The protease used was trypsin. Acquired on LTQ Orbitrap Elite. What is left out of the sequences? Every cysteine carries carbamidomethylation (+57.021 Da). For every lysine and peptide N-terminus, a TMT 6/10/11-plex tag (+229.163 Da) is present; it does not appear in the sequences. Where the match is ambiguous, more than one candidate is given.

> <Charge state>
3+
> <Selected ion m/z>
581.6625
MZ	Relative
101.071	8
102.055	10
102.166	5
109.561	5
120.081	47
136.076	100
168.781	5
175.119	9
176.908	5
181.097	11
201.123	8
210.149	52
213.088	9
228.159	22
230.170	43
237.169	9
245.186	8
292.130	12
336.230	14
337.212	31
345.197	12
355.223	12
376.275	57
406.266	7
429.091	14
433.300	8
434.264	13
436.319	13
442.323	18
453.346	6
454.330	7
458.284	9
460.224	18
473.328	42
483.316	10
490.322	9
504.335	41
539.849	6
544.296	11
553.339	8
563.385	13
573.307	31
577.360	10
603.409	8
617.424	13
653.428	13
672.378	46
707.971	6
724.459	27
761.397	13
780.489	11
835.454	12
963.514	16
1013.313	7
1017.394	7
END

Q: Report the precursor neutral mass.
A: In daltons, 1741.966, from (m/z − 1.00728) × 3.

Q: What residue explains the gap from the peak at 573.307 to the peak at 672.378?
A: Delta = 99.071; match: valine (V) (residue mass 99.068).

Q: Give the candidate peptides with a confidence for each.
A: DDLVYQYLQK (near certain)

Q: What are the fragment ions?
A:
- 101.071: Q immonium
- 136.076: Y immonium
- 230.170: cleaved tag
- 345.197: b1+
- 376.275: y1+
- 460.224: b2+
- 504.335: y2+
- 573.307: b3+
- 617.424: y3+
- 672.378: b4+
- 780.489: y4+
- 835.454: b5+
- 963.514: b6+

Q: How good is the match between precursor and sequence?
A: The calculated m/z is 581.6625, so the error is 0.0 ppm.

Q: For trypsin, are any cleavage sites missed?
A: None were missed.